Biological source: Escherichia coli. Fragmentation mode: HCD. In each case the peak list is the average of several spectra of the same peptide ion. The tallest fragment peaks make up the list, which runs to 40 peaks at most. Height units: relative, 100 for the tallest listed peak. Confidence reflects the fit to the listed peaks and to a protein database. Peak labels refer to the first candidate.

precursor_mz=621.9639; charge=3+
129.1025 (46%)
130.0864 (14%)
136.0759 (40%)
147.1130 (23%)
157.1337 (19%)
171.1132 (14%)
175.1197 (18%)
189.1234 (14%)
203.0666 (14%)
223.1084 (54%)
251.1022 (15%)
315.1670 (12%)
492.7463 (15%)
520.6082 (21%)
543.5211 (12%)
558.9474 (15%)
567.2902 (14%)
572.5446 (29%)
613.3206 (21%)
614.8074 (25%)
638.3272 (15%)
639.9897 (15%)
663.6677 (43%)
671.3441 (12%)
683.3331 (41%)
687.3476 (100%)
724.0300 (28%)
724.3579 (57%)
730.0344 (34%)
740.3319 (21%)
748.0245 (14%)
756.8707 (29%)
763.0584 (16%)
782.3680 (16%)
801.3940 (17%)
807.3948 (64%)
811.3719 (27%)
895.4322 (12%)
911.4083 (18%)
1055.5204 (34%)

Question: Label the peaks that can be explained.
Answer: {"y1 +R": 175.1197, "y5": 567.2902, "y6 +A": 638.3272, "y7 +Y": 801.3940, "y11^2+": 614.8074, "y12^2+ +H": 683.3331, "y13^2+ +F": 756.8707, "y14^2+ +T": 807.3948, "b2 +SY": 251.1022, "a2": 223.1084, "immonium Y": 136.0759}

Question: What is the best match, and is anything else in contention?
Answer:
1) SYTFHGRDVYAYTGAR (prob. 99%)

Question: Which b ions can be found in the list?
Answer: b2.

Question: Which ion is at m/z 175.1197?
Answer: m/z 175.1197 = y1; the last residue (R), charge 1+.

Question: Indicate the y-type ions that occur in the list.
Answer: y1, y5, y6, y7, y11, y12, y13 and y14.